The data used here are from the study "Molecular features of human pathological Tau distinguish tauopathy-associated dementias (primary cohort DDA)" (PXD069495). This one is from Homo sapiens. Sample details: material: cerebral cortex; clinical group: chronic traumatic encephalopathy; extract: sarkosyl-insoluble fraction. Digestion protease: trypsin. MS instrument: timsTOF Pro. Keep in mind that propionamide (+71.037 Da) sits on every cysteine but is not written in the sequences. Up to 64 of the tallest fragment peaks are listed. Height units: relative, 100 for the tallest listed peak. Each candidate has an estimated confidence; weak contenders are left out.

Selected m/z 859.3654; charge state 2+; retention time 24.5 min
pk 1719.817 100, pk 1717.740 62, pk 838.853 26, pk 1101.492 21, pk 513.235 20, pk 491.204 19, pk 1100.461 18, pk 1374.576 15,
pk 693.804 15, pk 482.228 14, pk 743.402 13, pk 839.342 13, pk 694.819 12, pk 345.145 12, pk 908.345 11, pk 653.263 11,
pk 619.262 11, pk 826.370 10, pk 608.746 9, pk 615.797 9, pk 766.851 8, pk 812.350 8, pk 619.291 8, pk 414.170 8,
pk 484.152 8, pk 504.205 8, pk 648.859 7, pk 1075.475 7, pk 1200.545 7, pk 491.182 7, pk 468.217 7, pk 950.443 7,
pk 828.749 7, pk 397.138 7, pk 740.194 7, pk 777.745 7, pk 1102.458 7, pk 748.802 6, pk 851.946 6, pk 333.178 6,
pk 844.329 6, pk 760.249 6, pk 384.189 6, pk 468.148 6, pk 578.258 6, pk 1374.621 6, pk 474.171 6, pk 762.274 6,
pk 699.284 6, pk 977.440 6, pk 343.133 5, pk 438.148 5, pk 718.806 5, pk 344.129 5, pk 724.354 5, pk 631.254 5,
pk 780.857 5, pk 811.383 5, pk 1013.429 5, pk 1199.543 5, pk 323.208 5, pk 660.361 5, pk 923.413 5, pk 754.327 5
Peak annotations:
y4 482.228
y6 +EL 724.354
y7 +S 811.383
y9 +SD 1013.429
y10 +S 1100.461
y11 +V 1199.543
b3 +SQE 345.145
y11 isotope 1200.545
Assignment: SQECVSSDSELSTM(ox)K
Est. probability: 0.90
Modified residues: oxidation on M14 | Elemental formula: C66H112N18O31S2 | Calculated mass: 1716.7182 Da | Matched intensity: 10% | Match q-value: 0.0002 | From protein: Protein unc-13 homolog C (UNC13C, Q8NB66) | Species: Homo sapiens | Precursor neutral mass: 1716.716 Da | Order not shown by the fragments: S1-E3, S7-D8, E10-L11, S12-K15